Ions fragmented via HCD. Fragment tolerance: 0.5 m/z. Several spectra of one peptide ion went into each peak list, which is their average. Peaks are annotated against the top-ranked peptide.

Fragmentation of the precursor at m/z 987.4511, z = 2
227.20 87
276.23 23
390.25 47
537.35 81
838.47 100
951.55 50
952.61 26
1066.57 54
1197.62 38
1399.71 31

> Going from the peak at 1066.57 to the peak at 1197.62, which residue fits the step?
The peaks are 131.05 apart, matching methionine (M) with residue mass 131.04.

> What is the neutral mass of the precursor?
1972.888 Da, where the mass equals 2 times (m/z − 1.00728).

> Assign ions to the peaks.
- 276.23: y2 +EK
- 390.25: y3 +N
- 537.35: y4 +F
- 838.47: y6 +WD
- 951.55: y7 +I
- 1066.57: y8 +D
- 1197.62: y9 +M
- 227.20: b2 +LI
- 952.61: y7+i

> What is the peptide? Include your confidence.
LIADYNSMDIWDFNEK (99%)

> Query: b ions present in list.
b2.